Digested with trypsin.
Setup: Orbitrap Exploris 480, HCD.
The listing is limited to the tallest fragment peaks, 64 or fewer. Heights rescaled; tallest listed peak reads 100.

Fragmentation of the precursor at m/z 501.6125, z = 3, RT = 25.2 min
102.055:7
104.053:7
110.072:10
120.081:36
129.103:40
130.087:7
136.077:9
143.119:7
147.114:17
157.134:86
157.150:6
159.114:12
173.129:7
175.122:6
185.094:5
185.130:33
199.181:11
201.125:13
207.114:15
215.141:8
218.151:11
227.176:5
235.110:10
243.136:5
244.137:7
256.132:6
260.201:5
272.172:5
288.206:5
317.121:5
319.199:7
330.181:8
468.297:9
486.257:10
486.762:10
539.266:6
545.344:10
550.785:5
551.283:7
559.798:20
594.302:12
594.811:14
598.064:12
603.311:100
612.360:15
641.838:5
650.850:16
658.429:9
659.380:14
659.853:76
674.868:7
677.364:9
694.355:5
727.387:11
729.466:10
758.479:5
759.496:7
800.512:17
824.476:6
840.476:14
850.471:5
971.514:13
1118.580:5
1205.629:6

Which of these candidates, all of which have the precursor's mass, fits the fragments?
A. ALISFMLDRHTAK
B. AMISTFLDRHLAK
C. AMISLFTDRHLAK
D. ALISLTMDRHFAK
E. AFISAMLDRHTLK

A, that is, ALISFMLDRHTAK. Match counts for b and y ions: 13 for A, 3 for B, 4 for C, 8 for D and 2 for E.

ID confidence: 0.99
Peak annotations: 104.053 = M immonium; 110.072 = H immonium; 120.081 = F immonium; 129.103 = y1-H2O; 130.087 = y1-NH3; 147.114 = y1; 157.134 = a2; 185.130 = b2; 199.181 = int. LI-CO; 201.125 = y2-NH3; 207.114 = int. SF-CO; 218.151 = y2; 227.176 = int. LI; 235.110 = int. SF; 319.199 = y3; 486.257 = y8²⁺; 486.762 = y8²⁺ isotope; 550.785 = y9-H2O²⁺; 551.283 = y9-NH3²⁺; 559.798 = y9²⁺; 594.302 = y10-H2O²⁺; 603.311 = y10²⁺; 612.360 = y5; 650.850 = y11-H2O²⁺; 659.853 = y11²⁺; 727.387 = y6; 840.476 = y7; 971.514 = y8; 1118.580 = y9